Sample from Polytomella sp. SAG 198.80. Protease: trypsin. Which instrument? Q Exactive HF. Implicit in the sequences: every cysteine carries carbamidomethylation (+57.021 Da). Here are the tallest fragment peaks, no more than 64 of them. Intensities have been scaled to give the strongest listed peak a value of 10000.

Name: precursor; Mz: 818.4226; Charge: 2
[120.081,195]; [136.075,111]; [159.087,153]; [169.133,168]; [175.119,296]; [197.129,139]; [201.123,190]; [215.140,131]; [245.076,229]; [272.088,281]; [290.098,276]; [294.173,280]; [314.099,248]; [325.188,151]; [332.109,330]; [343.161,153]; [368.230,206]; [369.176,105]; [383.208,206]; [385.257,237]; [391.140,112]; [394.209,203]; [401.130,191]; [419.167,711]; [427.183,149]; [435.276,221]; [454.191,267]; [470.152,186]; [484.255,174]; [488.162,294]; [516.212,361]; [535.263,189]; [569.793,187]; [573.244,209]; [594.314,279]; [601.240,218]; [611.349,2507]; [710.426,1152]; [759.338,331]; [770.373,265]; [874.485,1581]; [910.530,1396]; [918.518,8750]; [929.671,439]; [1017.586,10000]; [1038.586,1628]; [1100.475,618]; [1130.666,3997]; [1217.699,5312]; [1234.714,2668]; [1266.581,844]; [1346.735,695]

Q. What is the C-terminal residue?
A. Arginine [R].

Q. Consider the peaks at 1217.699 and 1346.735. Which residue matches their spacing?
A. Subtraction gives 129.036, which matches the residue mass of glutamate (E) (129.043).

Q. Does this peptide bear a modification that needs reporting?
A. Negative.

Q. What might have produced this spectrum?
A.
- SSDESLVTPWVFLR	99%

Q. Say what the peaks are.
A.
y8	1017.586
y7	918.518
y10	1217.699
y9	1130.666
y11	1346.735
internal SDE	332.109
y1	175.119
b5-18	488.162
b3-18	272.088
b3	290.098
internal SDE-18	314.099
internal DE	245.076
y3	435.276
b6-18	601.240
internal PWV	383.208
F immonium	120.081
b4-18	401.130
internal SL	201.123
internal VTPW	484.255
Further peaks fit a co-eluting peptide: ESGLM[Oxidation]LELNDVPVQSLVPEPLR (3+, m/z 817.76): y3 385.257, y5 611.349, y8 910.530, y9 1038.586, y11 1234.714